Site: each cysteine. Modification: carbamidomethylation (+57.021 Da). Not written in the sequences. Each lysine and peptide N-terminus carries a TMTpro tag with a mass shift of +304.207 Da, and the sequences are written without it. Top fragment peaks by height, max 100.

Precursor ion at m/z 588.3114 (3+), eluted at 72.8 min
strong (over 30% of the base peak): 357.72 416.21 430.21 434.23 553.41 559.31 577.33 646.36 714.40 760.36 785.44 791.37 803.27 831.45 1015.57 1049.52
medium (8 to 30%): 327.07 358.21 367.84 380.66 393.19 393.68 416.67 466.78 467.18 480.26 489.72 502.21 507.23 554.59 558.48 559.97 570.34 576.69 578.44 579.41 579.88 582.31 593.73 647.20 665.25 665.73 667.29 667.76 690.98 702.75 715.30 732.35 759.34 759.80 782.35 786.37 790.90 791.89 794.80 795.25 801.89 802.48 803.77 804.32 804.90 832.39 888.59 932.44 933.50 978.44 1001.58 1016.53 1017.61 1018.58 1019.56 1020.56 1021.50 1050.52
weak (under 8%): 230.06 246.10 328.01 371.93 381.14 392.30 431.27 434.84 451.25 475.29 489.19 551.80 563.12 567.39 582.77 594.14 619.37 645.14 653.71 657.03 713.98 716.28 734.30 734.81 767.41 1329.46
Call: EPDNAFAHFALAR
Match confidence: secure, 99%
PTMs: only the fixed ones
Molecular formula: C74[13C]7H120N20[15N]2O22
Theoretical neutral mass: 1761.9123 Da
Mass error: +0.0 ppm
Bonds covered: 11 of 12
Annotated peaks: 831.45: b(5), 559.31: y(10)^2 or y(5)-H2O, 577.33: y(5), 714.40: y(6), 785.44: y(7), 646.36: b(3), 434.23: b(1), 416.21: b(5)^2, 357.72: y(6)^2, 1049.52: b(7), 430.21: y(4), 760.36: b(4), 466.78: y(8)^2, 932.44: y(8), 393.19: y(7)^2, 665.25: y(12)^2, 702.75: b(10)^2, 667.29: b(9)^2, 786.37: y(7) M+1, 715.30: y(6) M+1, 578.44: y(5) M+1, 732.35: a(4), 489.72: b(6)^2, 1050.52: b(7) M+1, 502.21: y(9)^2, 759.34: b(11)^2, 582.31: prec-H2O^3, 978.44: b(6), 832.39: b(5) M+1, 933.50: y(8) M+1, 647.20: b(3) M+1, 794.80: b(12)^2, 593.73: b(8)^2, 431.27: y(4) M+1, 246.10: y(2)

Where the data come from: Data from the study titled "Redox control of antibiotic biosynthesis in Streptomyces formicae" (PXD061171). The sample comes from Streptomyces formicae. Recorded for this sample: material: whole-cell biomass; medium: SFM agar; time: 5 days growth. Proteins were digested with trypsin. Fragmentation: CID; instrument: Orbitrap Eclipse. Fragments were measured at unit resolution, so match them within 0.5 m/z.